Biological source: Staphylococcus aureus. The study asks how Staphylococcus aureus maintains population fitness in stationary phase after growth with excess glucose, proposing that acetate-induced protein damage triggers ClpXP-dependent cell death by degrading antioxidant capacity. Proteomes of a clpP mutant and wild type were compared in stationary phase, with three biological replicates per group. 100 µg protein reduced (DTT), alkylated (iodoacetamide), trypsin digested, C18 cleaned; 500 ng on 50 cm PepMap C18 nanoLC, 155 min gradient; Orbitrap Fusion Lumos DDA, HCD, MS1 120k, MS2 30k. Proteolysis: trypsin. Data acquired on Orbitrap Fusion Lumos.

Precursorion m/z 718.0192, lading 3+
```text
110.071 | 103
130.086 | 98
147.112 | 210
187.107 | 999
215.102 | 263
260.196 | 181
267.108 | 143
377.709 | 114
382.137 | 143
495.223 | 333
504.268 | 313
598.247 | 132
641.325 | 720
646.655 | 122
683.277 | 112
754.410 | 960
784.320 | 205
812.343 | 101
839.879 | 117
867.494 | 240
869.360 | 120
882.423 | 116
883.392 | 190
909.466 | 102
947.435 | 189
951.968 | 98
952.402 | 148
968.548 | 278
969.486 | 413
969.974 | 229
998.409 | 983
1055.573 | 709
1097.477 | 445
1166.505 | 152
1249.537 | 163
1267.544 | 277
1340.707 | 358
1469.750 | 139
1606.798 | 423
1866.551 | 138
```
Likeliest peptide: DVTTEHEGEVSTILHDEIK
Assignment confidence: secure, 99%
Formula: C91H146N24O36 | Precursor neutral mass: 2151.036 Da
Identified fragments: 110.071 -> imm H, 130.086 -> y1-NH3, 147.112 -> y1, 187.107 -> a2, 215.102 -> b2, 260.196 -> y2, 267.108 -> int(EH), 377.709 -> y6 2+, 382.137 -> int(HDE), 495.223 -> int(LHDE), 504.268 -> y4, 641.325 -> y5, 646.655 -> y17 3+, 754.410 -> y6, 812.343 -> b7, 867.494 -> y7, 869.360 -> b8, 968.548 -> y8, 969.486 -> y17 2+, 998.409 -> b9, 1055.573 -> y9, 1097.477 -> b10, 1166.505 -> b11-H2O, 1267.544 -> b12-H2O, 1340.707 -> y12, 1469.750 -> y13, 1606.798 -> y14